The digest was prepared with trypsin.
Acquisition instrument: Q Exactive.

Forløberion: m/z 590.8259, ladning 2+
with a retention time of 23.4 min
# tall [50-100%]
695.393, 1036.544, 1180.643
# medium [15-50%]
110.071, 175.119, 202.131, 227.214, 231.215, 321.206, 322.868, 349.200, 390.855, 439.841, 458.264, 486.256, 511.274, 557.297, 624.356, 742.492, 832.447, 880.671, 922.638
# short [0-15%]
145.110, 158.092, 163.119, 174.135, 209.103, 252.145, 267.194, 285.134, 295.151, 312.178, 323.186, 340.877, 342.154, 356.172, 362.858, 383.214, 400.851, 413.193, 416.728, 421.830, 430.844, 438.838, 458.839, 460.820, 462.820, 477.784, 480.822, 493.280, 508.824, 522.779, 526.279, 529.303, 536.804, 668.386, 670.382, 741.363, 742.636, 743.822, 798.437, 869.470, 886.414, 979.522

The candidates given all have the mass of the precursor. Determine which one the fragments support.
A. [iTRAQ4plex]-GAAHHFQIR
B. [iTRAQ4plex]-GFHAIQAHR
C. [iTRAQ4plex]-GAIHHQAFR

Answer: B, [iTRAQ4plex]-GFHAIQAHR.

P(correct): 0.99
Assignments:
mz,ion
1180.64,p
695.39,y_6
832.45,y_7
624.36,y_5
557.30,b_4
175.12,y_1
458.26,a_3
321.21,a_2
202.13,b_1
110.07,immonium H
349.20,b_2
486.26,b_3
511.27,y_4
174.14,a_1
798.44,b_6
670.38,b_5
979.52,y_8
295.15,y_2-NH3
209.10,int(HA)
158.09,y_1-NH3
416.73,y_7^2
312.18,y_2
869.47,b_7
383.21,y_3
145.11,tag ion
529.30,a_4
356.17,int(FHA)
285.13,int(FH)